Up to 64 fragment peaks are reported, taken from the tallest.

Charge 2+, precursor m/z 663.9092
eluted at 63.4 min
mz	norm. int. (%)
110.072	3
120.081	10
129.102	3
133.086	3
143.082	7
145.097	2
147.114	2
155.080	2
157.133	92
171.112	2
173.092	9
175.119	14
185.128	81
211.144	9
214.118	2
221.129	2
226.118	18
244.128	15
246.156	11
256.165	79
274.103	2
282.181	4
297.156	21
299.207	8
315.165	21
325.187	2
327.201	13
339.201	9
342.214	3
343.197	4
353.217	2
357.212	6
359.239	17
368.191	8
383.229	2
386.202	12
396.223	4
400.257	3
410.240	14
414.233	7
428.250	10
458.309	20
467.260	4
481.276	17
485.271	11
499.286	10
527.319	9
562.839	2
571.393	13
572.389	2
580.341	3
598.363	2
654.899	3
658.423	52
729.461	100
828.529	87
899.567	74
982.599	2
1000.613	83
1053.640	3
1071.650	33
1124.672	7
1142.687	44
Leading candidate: NVITGLIKPPFK (99%)
Mods: none | Molecular formula: C64H107N15O15 | Monoisotopic mass: 1325.8071 Da | Share of listed intensity explained: 31% | Bonds covered: 6 of 11 | Protein match: U3 small nucleolar RNA-associated protein 22 (UTP22, A6ZV72) | Position in protein: 1180-1191 | Organism: Saccharomyces cerevisiae | Observed mass: 1325.804 Da | Residues whose order the peaks leave open: N1-V2, I7-F11
Peak annotations:
  120.081 imm F
  129.102 y1-H2O
  147.114 y1
  214.118 b2
  299.207 a3
  327.201 b3
  400.257 a4
  410.240 b4-H2O
  428.250 b4
  467.260 b5-H2O
  485.271 b5
  580.341 b6-H2O
  654.899 prec-H2O²⁺
  729.461 y6
  899.567 y8
  982.599 y9-H2O
  1000.613 y9

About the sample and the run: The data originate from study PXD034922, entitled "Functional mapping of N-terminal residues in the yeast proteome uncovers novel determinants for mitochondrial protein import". Material from Saccharomyces cerevisiae was analysed. Recorded for this sample: strain: BY4741; material: cells; genotype: NAT3-protein A tagged; treatment: bait Nat3p (NatB); extract: IgG affinity purification of translating ribosomes (sel-TRAP). Proteolysis: trypsin. The fragmentation method was HCD, and the measurements were made on Q Exactive.